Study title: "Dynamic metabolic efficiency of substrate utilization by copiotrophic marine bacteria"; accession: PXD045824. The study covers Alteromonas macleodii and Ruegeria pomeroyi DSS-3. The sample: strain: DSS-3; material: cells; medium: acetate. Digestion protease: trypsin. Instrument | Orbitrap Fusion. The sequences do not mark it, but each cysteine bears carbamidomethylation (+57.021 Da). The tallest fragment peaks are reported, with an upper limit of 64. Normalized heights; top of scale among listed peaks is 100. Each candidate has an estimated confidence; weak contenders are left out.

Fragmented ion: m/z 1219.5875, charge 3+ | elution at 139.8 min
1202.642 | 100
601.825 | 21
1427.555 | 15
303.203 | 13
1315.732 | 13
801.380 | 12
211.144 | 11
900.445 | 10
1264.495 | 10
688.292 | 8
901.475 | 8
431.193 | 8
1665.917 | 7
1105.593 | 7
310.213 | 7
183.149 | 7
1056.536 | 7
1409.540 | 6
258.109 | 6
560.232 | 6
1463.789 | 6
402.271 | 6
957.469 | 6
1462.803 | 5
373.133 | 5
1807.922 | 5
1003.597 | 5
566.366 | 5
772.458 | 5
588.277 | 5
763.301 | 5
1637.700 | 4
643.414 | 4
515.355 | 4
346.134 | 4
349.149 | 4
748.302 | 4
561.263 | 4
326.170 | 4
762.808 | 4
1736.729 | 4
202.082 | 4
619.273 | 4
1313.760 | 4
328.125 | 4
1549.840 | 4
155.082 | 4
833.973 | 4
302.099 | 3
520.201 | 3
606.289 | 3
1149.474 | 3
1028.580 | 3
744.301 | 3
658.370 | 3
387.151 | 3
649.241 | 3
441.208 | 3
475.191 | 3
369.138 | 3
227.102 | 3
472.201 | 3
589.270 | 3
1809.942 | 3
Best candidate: VDGEAFEGGSAEDYPLVLGSNSFIPGFEEQLVGVK (prob. 99%)
PTMs: none | Formula: C165H246N38O56 | Calculated monoisotopic mass: 3655.7570 Da | Error: -4.5 ppm | Cleavages seen: 17 of 34 | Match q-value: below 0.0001 | Observed mass: 3655.741 Da
Ion assignments:
1202.642 | 100 (y11)
601.825 | 21 (y11++)
1427.555 | 15 (b14)
303.203 | 13 (y3)
1315.732 | 13 (y12)
801.380 | 12 (?)
211.144 | 11 (PL internal)
900.445 | 10 (?)
1264.495 | 10 (b13)
688.292 | 8 (PGFEEQ internal)
901.475 | 8 (?)
431.193 | 8 (PGFE internal)
1665.917 | 7 (?)
1105.593 | 7 (y10)
310.213 | 7 (PLV internal)
183.149 | 7 (PL-CO internal)
1056.536 | 7 (?)
1409.540 | 6 (b14-H2O)
258.109 | 6 (EQ internal)
560.232 | 6 (PGFEE internal)
1463.789 | 6 (?)
402.271 | 6 (y4)
957.469 | 6 (?)
1462.803 | 5 (y13)
373.133 | 5 (DGEA internal)
1807.922 | 5 (y17)
1003.597 | 5 (?)
566.366 | 5 (?)
772.458 | 5 (y7)
588.277 | 5 (?)
763.301 | 5 (?)
1637.700 | 4 (b16)
643.414 | 4 (y6)
515.355 | 4 (y5)
346.134 | 4 (GSNS internal)
349.149 | 4 (NSF internal)
748.302 | 4 (?)
561.263 | 4 (?)
326.170 | 4 (?)
762.808 | 4 (?)
1736.729 | 4 (?)
202.082 | 4 (SN internal)
619.273 | 4 (b6)
1313.760 | 4 (?)
328.125 | 4 (?)
1549.840 | 4 (y14)
155.082 | 4 (PG internal)
833.973 | 4 (?)
302.099 | 3 (DGE internal)
520.201 | 3 (?)
606.289 | 3 (?)
1149.474 | 3 (b12)
1028.580 | 3 (?)
744.301 | 3 (?)
658.370 | 3 (y12++)
387.151 | 3 (EEQ internal)
649.241 | 3 (?)
441.208 | 3 (?)
475.191 | 3 (?)
369.138 | 3 (EEQ-H2O internal)
227.102 | 3 (?)
472.201 | 3 (b5)
589.270 | 3 (?)
1809.942 | 3 (?)